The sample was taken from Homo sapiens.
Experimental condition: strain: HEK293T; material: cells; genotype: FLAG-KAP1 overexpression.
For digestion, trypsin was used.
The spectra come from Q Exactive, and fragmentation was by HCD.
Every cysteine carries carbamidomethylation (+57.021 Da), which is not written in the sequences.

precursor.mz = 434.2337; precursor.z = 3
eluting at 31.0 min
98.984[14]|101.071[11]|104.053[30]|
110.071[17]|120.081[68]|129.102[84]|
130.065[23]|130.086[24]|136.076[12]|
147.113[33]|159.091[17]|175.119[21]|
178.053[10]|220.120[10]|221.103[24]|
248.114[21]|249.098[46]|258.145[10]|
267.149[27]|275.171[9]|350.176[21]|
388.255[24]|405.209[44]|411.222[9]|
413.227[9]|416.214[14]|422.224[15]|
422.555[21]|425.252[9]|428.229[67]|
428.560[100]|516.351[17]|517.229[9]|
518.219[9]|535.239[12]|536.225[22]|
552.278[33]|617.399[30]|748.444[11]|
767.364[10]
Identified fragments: 147.113 (y1 +K); 275.171 (y2 +Q); 388.255 (y3 +I); 516.351 (y4 +K); 617.399 (y5 +T); 748.444 (y6 +M); 425.252 (y7++ +T); 129.102 (y1-H2O); 130.086 (y1-NH3); 258.145 (y2-NH3); 248.114 (b2-H2O); 249.098 (b2-NH3); 535.239 (b4-H2O); 536.225 (b4-NH3); 101.071 (a1); 428.229 (precursor-H2O+++); 428.560 (precursor-NH3+++); 104.053 (imm. M); 110.071 (imm. H); 159.091 (imm. W)
Likeliest peptide: QHWTMTKIQK [confident]
Modified residues: none | Molecular formula: C58H93N17O15S | Monoisotopic mass: 1299.6758 Da | Precursor error: +2.7 ppm | Backbone bonds with an ion: 7 of 9 | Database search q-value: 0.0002 | Protein's organism: Homo sapiens